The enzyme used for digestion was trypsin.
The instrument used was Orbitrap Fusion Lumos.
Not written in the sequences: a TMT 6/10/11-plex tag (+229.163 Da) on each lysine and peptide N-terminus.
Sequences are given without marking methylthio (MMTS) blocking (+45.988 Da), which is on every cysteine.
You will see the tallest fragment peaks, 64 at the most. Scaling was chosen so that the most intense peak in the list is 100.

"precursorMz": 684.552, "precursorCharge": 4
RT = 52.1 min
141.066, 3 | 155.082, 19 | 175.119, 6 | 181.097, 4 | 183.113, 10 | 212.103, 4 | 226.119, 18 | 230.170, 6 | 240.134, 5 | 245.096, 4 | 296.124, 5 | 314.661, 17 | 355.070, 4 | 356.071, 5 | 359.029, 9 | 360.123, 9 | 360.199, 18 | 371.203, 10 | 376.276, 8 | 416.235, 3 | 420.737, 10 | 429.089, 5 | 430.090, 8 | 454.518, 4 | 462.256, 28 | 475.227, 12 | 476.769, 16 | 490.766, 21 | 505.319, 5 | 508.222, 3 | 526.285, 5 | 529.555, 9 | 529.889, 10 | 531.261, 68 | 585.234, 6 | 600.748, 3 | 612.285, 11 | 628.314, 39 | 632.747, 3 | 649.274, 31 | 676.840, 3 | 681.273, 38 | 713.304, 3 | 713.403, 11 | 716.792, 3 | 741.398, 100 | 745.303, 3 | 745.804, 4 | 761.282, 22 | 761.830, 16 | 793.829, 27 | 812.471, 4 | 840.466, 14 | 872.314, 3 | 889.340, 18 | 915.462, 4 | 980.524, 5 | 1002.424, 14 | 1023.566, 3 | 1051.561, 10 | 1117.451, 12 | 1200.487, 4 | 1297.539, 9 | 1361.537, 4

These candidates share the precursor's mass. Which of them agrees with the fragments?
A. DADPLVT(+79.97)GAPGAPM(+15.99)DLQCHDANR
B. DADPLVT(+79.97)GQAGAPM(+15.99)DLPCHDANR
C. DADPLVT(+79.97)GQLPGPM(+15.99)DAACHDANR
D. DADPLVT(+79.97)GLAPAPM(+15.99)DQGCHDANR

The answer is A. Per candidate, the matched b and y ions number 21 for A, 10 for B, 10 for C and 10 for D.

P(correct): 99%
Explained peaks:
mz,ion
155.082,internal PG
175.119,y1
226.119,internal GAP
230.170,intact tag
245.096,internal PM(+15.99)
360.123,internal PM(+15.99)D
360.199,y3
416.235,b2
454.518,y11 3+
475.227,y4
529.555,y14 3+
529.889,y14 3+ 13C
531.261,b3
585.234,internal PGAPM(+15.99)D
600.748,y10-CH4SO 2+
612.285,y5
628.314,b4
632.747,y10 2+
649.274,y11-CH4SO 2+
681.273,y11 2+
713.304,y13-CH4SO 2+
713.403,a5
716.792,y12 2+
741.398,b5
745.303,y13 2+
745.804,y13 2+ 13C
761.282,y6
761.830,y14-CH4SO 2+
793.829,y14 2+
812.471,a6
840.466,b6
872.314,y7-NH3
889.340,y7
980.524,b8-H3PO4
1002.424,y8
1051.561,b9-H3PO4
1117.451,y9
1200.487,y10-CH4SO
1297.539,y11-CH4SO
1361.537,y11